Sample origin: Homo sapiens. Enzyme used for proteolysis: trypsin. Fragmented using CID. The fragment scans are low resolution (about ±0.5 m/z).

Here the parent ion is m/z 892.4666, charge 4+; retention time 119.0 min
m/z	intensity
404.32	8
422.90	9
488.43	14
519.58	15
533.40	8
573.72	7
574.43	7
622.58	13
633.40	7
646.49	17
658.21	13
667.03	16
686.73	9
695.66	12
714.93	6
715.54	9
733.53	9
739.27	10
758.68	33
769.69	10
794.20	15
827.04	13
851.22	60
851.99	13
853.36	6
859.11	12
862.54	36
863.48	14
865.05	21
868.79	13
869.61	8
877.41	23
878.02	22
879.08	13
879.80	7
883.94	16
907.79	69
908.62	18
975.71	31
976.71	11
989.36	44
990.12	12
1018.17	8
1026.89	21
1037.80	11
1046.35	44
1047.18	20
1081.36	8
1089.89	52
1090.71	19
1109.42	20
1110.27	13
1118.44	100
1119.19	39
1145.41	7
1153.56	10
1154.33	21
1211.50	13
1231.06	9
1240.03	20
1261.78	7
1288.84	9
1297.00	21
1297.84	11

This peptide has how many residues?
Peptide length = 27 residues.

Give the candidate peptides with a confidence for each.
{"[TMTpro]-VELSEINGDAGSNYINASYIDGFK[TMTpro]EPR": "99%"}

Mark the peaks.
mz,ion
1118.44,y17++
907.79,y13++
851.22,y12++
1089.89,y16++
1046.35,y15++
989.36,y14++
862.54,b5+
758.68,y10++
975.71,b6+
877.41,b14++
865.05,y21+++
1026.89,b17++
1297.00,y21++
1240.03,y20++
646.49,b3+
794.20,y11++
519.58,y6++
863.48,b5+ iso1
1211.50,y19++
827.04,y20+++
976.71,b6+ iso1
1037.80,y6+
769.69,y18+++
1153.56,y18++
733.53,b4+
533.40,b2+
404.32,b1+
633.40,y8++
1261.78,b9+
714.93,y9++

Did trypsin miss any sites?
1, on the C-terminal side of K24.

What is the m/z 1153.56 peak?
The identity of the m/z 1153.56 peak is y18++: the last 18 residues (AGSNYINASYIDGFKEPR), charge 2+.